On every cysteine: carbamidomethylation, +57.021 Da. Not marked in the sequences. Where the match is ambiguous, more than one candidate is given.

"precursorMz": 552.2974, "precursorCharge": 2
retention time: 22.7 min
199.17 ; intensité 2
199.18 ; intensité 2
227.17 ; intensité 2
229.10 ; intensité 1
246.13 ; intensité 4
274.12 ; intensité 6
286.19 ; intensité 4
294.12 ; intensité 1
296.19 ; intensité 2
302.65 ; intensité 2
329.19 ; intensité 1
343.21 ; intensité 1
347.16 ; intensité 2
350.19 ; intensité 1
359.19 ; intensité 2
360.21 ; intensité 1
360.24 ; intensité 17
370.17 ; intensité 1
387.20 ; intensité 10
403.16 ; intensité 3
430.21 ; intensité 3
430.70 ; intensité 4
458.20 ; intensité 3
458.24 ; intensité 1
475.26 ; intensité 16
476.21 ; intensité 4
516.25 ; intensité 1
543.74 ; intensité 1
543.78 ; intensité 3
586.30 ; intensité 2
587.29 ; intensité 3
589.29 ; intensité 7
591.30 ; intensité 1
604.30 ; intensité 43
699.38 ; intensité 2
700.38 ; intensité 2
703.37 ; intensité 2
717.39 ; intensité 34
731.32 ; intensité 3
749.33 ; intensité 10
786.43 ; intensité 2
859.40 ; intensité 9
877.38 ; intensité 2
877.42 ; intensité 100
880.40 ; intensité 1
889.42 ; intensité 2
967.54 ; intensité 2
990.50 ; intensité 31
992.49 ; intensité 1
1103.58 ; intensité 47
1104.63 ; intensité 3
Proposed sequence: LICLEDGRK
Match confidence: almost certain, 99%
Modified residues: only the fixed ones
Precursor error: -0.2 ppm
Backbone bonds with an ion: 6 of 8
Organism: Caulobacter vibrioides
Neutral mass: 1102.580 Da
Peptide ends: one end was not made by the enzyme
Interpreted peaks:
199.17 ; intensité 2 = ?
199.18 ; intensité 2 = a2
227.17 ; intensité 2 = b2
229.10 ; intensité 1 = ?
246.13 ; intensité 4 = internal IC-CO
274.12 ; intensité 6 = internal IC
286.19 ; intensité 4 = y2-NH3
294.12 ; intensité 1 = ?
296.19 ; intensité 2 = ?
302.65 ; intensité 2 = y5++
329.19 ; intensité 1 = ?
343.21 ; intensité 1 = y3-NH3
347.16 ; intensité 2 = ?
350.19 ; intensité 1 = y6-H2O++
359.19 ; intensité 2 = y6++
360.21 ; intensité 1 = ?
360.24 ; intensité 17 = y3
370.17 ; intensité 1 = ?
387.20 ; intensité 10 = b3
403.16 ; intensité 3 = internal CLE
430.21 ; intensité 3 = y7-H2O++
430.70 ; intensité 4 = y7-NH3++
458.20 ; intensité 3 = internal EDGR
458.24 ; intensité 1 = ?
475.26 ; intensité 16 = y4
476.21 ; intensité 4 = ?
516.25 ; intensité 1 = ?
543.74 ; intensité 1 = ?
543.78 ; intensité 3 = prec-NH3++
586.30 ; intensité 2 = y5-H2O
587.29 ; intensité 3 = ?
589.29 ; intensité 7 = ?
591.30 ; intensité 1 = ?
604.30 ; intensité 43 = y5
699.38 ; intensité 2 = y6-H2O
700.38 ; intensité 2 = ?
703.37 ; intensité 2 = ?
717.39 ; intensité 34 = y6
731.32 ; intensité 3 = ?
749.33 ; intensité 10 = ?
786.43 ; intensité 2 = ?
859.40 ; intensité 9 = y7-H2O
877.38 ; intensité 2 = ?
877.42 ; intensité 100 = y7
880.40 ; intensité 1 = ?
889.42 ; intensité 2 = ?
967.54 ; intensité 2 = ?
990.50 ; intensité 31 = y8
992.49 ; intensité 1 = ?
1103.58 ; intensité 47 = prec
1104.63 ; intensité 3 = ?

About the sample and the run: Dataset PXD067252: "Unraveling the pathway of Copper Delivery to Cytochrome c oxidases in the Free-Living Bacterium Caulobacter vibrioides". The sample originates from Caulobacter vibrioides NA1000. Recorded for this sample: strain: NA1000; material: whole cells. Digest: trypsin. Note that the instrument was timsTOF Pro.